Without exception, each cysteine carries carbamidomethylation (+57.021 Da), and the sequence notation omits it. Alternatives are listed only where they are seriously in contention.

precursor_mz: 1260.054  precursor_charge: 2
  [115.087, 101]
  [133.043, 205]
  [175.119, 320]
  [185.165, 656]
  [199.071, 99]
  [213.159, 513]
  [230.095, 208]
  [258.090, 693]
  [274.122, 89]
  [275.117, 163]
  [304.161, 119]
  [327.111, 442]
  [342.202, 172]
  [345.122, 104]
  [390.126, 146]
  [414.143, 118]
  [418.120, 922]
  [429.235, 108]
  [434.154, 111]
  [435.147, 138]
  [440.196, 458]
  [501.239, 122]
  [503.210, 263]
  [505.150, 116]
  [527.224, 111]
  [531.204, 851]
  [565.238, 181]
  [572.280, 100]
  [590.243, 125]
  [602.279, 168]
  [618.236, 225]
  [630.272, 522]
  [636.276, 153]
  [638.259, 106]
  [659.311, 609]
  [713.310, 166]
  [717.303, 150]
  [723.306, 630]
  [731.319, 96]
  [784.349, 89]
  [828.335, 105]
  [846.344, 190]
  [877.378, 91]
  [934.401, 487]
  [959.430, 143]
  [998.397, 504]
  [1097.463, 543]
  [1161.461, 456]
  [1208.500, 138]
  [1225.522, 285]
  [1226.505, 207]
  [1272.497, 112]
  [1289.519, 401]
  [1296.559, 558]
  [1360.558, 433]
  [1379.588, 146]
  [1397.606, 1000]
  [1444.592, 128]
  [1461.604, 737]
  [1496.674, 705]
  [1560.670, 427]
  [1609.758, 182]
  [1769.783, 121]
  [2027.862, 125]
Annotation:
175.119  y1
304.161  y2
565.238  y4
636.276  y5
723.306  y6
998.397  y8
1161.461  y9
1289.519  y10
1360.558  y11
1461.604  y12
1560.670  y13
213.159  b2
342.202  b3
429.235  b4
846.344  b7
959.430  b8
501.239  y4-64
572.280  y5-64
659.311  y6-64
877.378  y7-64
934.401  y8-64
1097.463  y9-64
1225.522  y10-64
1272.497  y10-17
1296.559  y11-64
1397.606  y12-64
1496.674  y13-64
1609.758  y14-64
1769.783  y15-64
828.335  b7-18
185.165  a2
327.111  int. SPC-18
345.122  int. SPC
418.120  int. PCC
434.154  int. CCI
505.150  int. SPCC
531.204  int. PCCI
630.272  int. PCCIV
731.319  int. PCCIVT
133.043  imm. C(cam)
Top hit: LVESPCCIVTAQYGW(diox)SANM(ox)ER
Estimated probability: 90%
Modified residues: dioxidation on W15 and oxidation on M19
Chemical formula: C105H163N29O37S3
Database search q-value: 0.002
Neutral mass: 2518.093 Da

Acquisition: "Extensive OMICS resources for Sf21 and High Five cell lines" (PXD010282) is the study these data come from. Species in the dataset: Spodoptera frugiperda and Trichoplusia ni. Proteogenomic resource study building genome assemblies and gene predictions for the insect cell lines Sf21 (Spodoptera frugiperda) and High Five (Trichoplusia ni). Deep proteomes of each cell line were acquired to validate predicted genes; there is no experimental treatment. Recorded for this sample: strain: Sf21; material: cells; extract: tryptic peptides, high pH reversed-phase prefractionated; method: MaxQuant Andromeda peak list, HCD FTMS. The protease used was trypsin. Multiply charged fragments may be listed at their singly charged m/z, since the data were charge-deconvoluted.